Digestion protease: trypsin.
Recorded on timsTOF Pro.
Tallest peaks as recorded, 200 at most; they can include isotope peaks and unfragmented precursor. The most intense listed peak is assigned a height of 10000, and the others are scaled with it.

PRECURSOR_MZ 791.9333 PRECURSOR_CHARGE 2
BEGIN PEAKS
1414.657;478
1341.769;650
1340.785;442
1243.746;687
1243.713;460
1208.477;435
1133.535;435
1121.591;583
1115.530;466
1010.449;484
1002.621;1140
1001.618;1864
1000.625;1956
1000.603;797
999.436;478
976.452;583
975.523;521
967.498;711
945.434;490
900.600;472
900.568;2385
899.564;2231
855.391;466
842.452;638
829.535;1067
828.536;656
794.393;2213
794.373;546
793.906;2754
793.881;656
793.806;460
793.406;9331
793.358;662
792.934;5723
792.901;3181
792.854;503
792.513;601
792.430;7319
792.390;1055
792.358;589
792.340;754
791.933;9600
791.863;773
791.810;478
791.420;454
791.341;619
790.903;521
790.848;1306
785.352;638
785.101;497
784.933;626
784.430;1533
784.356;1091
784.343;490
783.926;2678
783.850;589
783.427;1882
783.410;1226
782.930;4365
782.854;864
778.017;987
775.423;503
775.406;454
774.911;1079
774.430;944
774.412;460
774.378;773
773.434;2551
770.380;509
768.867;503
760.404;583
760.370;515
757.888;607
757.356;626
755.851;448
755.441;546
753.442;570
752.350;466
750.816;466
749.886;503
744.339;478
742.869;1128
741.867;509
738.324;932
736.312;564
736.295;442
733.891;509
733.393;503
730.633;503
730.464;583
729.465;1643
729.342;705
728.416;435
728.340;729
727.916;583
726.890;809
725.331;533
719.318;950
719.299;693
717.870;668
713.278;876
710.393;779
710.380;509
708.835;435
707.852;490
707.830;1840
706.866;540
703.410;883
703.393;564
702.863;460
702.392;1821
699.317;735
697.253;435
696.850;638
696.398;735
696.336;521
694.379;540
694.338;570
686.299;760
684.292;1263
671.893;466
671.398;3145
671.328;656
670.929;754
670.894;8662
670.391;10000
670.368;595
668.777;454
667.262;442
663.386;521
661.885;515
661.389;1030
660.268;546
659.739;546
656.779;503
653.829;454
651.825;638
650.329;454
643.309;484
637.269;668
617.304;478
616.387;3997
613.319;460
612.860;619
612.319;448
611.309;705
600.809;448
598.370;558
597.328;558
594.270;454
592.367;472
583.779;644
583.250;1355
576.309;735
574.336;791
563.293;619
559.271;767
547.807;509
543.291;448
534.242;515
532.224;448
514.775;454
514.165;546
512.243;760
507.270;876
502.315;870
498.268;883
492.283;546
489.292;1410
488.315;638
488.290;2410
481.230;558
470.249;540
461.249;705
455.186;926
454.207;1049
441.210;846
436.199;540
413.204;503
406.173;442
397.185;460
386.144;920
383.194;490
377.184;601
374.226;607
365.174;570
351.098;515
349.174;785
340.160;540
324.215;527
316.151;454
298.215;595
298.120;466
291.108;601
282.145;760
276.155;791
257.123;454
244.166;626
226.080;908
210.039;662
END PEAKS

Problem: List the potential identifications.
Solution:
1. ENPNQTAVIKPFPK (confident, 99%)

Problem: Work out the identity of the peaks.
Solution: y12^2 at 670.39, parent^2 at 791.93, y12^2 isotope at 670.89, parent-18^2 at 782.93, y5 at 616.39, y12^2 2nd isotope at 671.40, parent-18^2 2nd isotope at 783.93, y4 at 488.29, y8 isotope at 900.57, y8 at 899.56, y9 at 1000.63, parent-18^2 isotope at 783.43, y6 at 729.47, parent-18^2 3rd isotope at 784.43, y4 isotope at 489.29, b5 at 583.25, b6 at 684.29, parent-17^2 at 783.41, internal-NPNQ at 454.21, y12-18^2 at 661.39, b4 at 455.19, b2-18 at 226.08, internal-PNQT at 441.21, internal-PNQTA at 512.24, b9 at 967.50, y7 at 828.54, y2 at 244.17, y11-18^2 at 612.86, b12^2 at 670.37, y6 isotope at 730.46, internal-PNQ at 340.16, y12-18^2 isotope at 661.89, b13-17^2 at 710.38, b6-17 at 667.26

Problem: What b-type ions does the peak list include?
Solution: b4, b5, b6, b9 and b12.